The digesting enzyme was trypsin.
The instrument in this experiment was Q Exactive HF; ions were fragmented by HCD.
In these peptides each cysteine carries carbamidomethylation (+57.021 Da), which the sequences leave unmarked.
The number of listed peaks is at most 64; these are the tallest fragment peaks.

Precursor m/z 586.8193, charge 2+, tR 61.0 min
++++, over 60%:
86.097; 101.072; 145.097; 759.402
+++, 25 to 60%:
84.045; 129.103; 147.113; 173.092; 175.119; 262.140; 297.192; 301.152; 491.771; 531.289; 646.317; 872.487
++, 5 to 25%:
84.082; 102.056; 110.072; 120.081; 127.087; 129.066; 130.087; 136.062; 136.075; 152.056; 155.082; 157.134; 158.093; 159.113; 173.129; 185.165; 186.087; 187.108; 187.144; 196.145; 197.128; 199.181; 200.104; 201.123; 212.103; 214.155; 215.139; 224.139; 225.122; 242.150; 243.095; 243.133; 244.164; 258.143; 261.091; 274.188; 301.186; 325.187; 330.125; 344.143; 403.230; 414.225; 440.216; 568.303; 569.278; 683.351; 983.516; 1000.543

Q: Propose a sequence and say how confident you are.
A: TAQLIDQEVR (very strong)

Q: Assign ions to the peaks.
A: 175.12: y1+, 274.19: y2+, 403.23: y3+, 531.29: y4+, 646.32: y5+, 759.40: y6+, 872.49: y7+, 1000.54: y8+, 173.09: b2+, 301.15: b3+, 158.09: y1-NH3+, 983.52: y8-NH3+, 491.77: y8-H2O++, 155.08: b2-H2O+, 145.10: a2+, 200.10: internal AQ, 214.16: internal QL-CO, 242.15: internal QL, 84.05: immonium E-H2O, 86.10: immonium L/I, 101.07: immonium Q, 102.06: immonium E